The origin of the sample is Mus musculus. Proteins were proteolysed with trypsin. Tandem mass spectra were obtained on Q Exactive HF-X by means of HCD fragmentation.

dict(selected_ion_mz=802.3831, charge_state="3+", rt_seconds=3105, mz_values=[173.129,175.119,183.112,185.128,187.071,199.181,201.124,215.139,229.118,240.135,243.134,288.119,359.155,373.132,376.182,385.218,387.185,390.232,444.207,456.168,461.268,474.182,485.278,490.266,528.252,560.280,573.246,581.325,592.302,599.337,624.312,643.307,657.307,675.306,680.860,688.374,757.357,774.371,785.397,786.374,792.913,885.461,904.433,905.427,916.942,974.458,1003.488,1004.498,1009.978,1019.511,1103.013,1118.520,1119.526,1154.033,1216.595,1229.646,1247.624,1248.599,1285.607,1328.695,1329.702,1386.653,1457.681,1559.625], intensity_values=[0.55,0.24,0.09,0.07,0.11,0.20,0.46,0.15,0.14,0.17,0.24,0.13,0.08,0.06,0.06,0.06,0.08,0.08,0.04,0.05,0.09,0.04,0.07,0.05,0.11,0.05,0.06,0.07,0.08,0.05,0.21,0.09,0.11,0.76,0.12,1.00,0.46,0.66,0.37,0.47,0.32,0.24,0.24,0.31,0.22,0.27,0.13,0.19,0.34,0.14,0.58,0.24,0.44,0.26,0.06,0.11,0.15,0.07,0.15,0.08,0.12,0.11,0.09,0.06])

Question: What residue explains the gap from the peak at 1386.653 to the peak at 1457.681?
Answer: Subtraction gives 71.028, which matches the residue mass of alanine (A) (71.037).

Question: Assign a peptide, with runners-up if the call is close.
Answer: VTGEADVEFATHEDAVAAMAKDK
Chance of being right: 0.99

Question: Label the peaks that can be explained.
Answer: 173.129 a2, 183.112 b2-H2O, 201.124 b2, 240.135 b3-H2O, 288.119 int. TGE, 359.155 int. TGEA, 373.132 int. GEAD, 376.182 int. VEF, 387.185 b4, 390.232 y3, 461.268 y4, 573.246 b6, 592.302 y5, 643.307 y12++, 916.942 y17++, 974.458 y18++, 1009.978 y19++, 1019.511 y10, 1103.013 y21++, 1285.607 y12, 1386.653 y13, 1457.681 y14

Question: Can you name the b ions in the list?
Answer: b2, b4 and b6.

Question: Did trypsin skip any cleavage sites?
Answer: Total missed: 1 (after K21).